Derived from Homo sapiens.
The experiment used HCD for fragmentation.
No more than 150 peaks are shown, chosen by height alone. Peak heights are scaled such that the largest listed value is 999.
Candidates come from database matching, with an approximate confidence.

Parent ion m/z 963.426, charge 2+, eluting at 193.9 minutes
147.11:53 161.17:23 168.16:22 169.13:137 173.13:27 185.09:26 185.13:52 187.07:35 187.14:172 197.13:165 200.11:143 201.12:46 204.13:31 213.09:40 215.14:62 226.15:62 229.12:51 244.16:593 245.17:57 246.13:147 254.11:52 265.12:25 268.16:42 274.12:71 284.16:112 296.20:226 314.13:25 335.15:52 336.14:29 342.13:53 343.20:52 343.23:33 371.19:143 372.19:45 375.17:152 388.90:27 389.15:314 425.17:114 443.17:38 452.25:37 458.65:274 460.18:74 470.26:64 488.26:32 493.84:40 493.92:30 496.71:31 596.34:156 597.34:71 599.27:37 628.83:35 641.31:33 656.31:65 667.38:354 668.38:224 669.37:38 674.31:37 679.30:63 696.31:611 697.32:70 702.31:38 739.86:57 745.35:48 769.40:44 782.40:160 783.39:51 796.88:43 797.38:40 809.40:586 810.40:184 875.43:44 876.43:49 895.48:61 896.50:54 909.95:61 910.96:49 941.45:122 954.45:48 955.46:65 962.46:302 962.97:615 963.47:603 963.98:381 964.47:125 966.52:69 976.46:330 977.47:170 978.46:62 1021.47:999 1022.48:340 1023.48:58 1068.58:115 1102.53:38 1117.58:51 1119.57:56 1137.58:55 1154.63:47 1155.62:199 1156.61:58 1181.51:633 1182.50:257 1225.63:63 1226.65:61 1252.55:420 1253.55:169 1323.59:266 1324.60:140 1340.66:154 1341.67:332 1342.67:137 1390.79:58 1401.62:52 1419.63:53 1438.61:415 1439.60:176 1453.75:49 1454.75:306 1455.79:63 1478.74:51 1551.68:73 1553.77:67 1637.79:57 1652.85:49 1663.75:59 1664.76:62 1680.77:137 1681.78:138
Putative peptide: TLC(cam)LDAAC(cam)PDLPTYC(cam)R
Posterior probability: 90%
Theoretical neutral mass: 1924.8481 Da
Intensity explained: 39%
Bond coverage: 11 of 15
Observed mass: 1924.837 Da
Residues the ladder does not order: T1-L2, P9-D10, T13-Y14, C15-R16
Peak assignments: 187.14: a2, 197.13: b2-18, 215.14: b2, 335.15: y2, 371.19: int. LDAA, 372.19: int. LDAA iso1, 375.17: b3, 389.15: int. C(cam)LD, 488.26: b4, 599.27: y4, 656.31: b6-18, 674.31: b6, 679.30: y5-17, 696.31: y5, 697.32: y5 iso1, 745.35: b7, 809.40: y6, 810.40: y6 iso1, 1021.47: y8, 1022.48: y8 iso1, 1023.48: y8 iso2, 1181.51: y9, 1182.50: y9 iso1, 1252.55: y10, 1253.55: y10 iso1, 1323.59: y11, 1438.61: y12, 1439.60: y12 iso1, 1551.68: y13